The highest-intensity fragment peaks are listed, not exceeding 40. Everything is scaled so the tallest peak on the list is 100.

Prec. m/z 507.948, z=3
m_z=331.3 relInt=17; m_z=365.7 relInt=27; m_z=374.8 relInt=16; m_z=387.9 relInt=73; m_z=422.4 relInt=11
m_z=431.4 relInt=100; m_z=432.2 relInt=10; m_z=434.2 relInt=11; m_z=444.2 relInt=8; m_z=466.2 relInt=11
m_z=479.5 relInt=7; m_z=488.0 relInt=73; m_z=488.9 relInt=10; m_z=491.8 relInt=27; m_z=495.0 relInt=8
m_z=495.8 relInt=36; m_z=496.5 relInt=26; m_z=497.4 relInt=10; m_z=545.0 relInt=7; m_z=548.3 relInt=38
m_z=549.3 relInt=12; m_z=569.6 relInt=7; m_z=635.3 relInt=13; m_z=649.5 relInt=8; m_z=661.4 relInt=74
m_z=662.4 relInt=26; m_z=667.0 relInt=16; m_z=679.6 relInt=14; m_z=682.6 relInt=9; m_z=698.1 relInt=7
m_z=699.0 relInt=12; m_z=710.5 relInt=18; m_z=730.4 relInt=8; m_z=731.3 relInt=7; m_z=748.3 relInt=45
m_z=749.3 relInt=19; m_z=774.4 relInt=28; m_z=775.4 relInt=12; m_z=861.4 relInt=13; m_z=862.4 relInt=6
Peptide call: GTNNFTIIINSTVK
Match probability: 0.99
Alternatives: none
Bonds covered: 7 of 13 | Stretches of unproven order: G1-T2, N3-F5, S11-K14
Ions assigned:
y6 2+ 331.3
b7-H2O 2+ 365.7
b7 2+ 374.8
y7 2+ 387.9
b8-H2O 2+ 422.4
b8 2+ 431.4
y4 434.2
y8 2+ 444.2
b9 2+ 488.0
y9 2+ 495.0
b10 2+ 545.0
y5 548.3
y5 M+1 549.3
b6 635.3
y6 661.4
y6 M+1 662.4
y12 2+ 682.6
b7-H2O 730.4
b7 748.3
b7 M+1 749.3
y7 774.4
y7 M+1 775.4
b8 861.4
b8 M+1 862.4

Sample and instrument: Organisms in this study: Streptococcus agalactiae FSL S3-026 and Streptococcus dysgalactiae subsp. equisimilis SK1249. Digestion enzyme: trypsin. Expect fragment mass errors of up to 0.5 m/z.